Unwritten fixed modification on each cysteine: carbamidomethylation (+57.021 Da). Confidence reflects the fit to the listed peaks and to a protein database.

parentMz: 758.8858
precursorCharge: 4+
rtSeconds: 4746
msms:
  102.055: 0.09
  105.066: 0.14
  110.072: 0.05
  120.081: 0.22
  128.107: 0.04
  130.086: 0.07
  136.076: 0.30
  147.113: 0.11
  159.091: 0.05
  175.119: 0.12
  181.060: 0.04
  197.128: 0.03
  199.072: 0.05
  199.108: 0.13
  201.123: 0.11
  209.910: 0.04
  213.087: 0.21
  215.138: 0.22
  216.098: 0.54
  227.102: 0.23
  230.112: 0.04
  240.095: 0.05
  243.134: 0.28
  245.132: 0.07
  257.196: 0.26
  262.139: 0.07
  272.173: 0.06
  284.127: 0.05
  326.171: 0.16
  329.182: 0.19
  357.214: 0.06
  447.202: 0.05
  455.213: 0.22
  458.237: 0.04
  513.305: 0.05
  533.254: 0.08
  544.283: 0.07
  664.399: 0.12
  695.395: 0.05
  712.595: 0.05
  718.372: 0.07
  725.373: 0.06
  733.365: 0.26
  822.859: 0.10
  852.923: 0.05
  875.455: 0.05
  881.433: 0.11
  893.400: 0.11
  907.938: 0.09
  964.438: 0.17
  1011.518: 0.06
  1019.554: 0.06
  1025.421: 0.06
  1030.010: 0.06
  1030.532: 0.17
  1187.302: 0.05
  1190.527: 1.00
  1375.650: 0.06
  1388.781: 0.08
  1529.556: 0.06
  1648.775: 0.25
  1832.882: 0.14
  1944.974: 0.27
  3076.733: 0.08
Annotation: y1 (147.113); y4 (533.254); y6 (733.365); y7 (893.400); y7(2+) (447.202); y8 (964.438); y10 (1190.527); y14(2+) (822.859); b3 (357.214); b6 (664.399); b13 (1388.781); y1-NH3 (130.086); b2-NH3 (227.102); internal IPD (326.171); internal VTQ (329.182); internal PDIE (455.213); imm. E (102.055)
Leading candidate: DKLPPLPEGVTQIPDIEPEACSLEQEK
Conf.: 90%
Precursor mass error: +2.7 ppm; Intensity explained: 37%; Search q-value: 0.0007; Measured neutral mass: 3031.514 Da

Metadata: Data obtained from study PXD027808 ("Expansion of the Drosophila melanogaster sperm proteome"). The sample was prepared from Drosophila melanogaster. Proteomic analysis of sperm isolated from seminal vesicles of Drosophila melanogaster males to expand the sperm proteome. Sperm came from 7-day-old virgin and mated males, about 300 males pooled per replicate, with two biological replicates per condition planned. The sample: strain: w1118; material: sperm from seminal vesicles; time: 7 days old; medium: cornmeal medium. Digestion enzyme: trypsin. Acquisition instrument: Q Exactive.